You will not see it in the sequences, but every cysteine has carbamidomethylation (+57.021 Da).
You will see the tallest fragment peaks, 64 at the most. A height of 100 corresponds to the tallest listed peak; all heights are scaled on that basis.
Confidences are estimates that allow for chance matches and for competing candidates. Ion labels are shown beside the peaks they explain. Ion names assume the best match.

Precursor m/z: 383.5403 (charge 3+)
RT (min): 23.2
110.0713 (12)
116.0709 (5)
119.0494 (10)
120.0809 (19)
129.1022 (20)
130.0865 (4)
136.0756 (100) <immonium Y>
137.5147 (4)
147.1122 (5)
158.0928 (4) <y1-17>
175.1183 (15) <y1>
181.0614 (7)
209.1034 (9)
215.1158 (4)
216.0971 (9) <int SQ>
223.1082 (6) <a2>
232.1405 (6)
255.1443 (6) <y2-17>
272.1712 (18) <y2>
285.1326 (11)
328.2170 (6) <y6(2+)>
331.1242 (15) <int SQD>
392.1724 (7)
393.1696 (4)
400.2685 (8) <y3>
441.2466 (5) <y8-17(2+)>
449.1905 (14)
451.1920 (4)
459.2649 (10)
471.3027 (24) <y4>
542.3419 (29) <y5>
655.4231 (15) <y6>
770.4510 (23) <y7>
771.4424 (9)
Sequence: YSQDLAAKPR
Match confidence: secure, 99%
Mods: none | Monoisotopic mass: 1147.5986 Da | Mass error: +0.4 ppm | Intensity explained: 64% | Backbone bonds with an ion: 7 of 9 | Source protein: GTPase Obg (obg, Q8X9K7) | Residues: 269-278 | Taxon: Escherichia coli | Precursor neutral mass: 1147.599 Da

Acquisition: The proteins had been digested by trypsin. These spectra were measured on Q Exactive HF.